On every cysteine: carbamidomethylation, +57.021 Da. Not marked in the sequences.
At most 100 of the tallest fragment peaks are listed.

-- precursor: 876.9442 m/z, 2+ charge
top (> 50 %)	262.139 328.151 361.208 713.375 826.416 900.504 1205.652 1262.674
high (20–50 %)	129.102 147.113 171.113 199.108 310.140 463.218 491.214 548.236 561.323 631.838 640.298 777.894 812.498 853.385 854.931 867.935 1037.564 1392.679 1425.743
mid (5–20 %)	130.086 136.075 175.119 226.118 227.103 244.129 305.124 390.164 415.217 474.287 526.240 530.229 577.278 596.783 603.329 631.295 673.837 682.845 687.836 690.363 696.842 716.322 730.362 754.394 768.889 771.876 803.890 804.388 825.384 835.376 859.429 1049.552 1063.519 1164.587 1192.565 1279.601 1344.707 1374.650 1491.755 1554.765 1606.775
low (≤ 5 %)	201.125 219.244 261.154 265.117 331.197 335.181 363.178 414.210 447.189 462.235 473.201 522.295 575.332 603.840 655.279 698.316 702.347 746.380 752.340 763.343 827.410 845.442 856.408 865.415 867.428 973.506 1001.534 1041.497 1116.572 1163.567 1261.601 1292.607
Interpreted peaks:
y_1 +K: 147.113
y_2 +D: 262.139
y_3 +V: 361.208
y_4 +I: 474.287
y_5 +S: 561.323
y_6 +E: 690.363
y_8 +PI: 900.504
y_9 +H: 1037.564
y_11 +PA: 1205.652
y_11++: 603.329
y_12 +G: 1262.674
y_12++: 631.838
y_13 +Y: 1425.743
y_13++: 713.375
y_14 +E: 1554.765
y_14++: 777.894
y_15++ +P: 826.416
b_2 +TP: 199.108
b_3 +E: 328.151
b_4 +Y: 491.214
b_5 +G: 548.236
b_7 +PA: 716.322
b_8 +H: 853.385
b_10 +PI: 1063.519
b_11 +E: 1192.565
b_11++: 596.783
b_12 +S: 1279.601
b_12++: 640.298
b_13 +I: 1392.679
b_13++: 696.842
b_14 +V: 1491.755
b_14++: 746.380
b_15 +D: 1606.775
b_15++: 803.890
y_1-H2O: 129.102
y_1-NH3: 130.086
y_2-H2O: 244.129
y_14-H2O++: 768.889
b_3-H2O: 310.140
b_4-H2O: 473.201
b_5-H2O: 530.229
b_7-H2O: 698.316
b_8-H2O: 835.376
b_12-H2O++: 631.295
b_13-H2O++: 687.836
a_2: 171.113
a_4: 463.218
a_8: 825.384
precursor-H2O++: 867.935
SI internal: 201.125
GPA internal: 226.118
PE internal: 227.103
GPAH internal: 363.178
PEY internal: 390.164
SIVD internal: 415.217
PEYG internal: 447.189
immonium Y: 136.075
b_15++ 13C: 804.388
Likeliest peptide: TPEYGPAHPIESIVDK [99%]
Modified residues: none; Molecular formula: C79H121N19O26; Bonds covered: 13 of 15; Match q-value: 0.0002; Protein match: Inorganic pyrophosphatase (PSYICH_LOCUS2874, A0A9P0CF18); Neutral mass: 1751.874 Da; Order not shown by the fragments: P6-A7, P9-I10

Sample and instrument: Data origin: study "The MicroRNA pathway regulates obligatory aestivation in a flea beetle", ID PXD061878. In terms of species, the sample is from Psylliodes chrysocephalus. Experimental condition: material: whole body, adult females (pool of 4). Digested with trypsin. MS2 spectra: HCD, acquired on Q Exactive.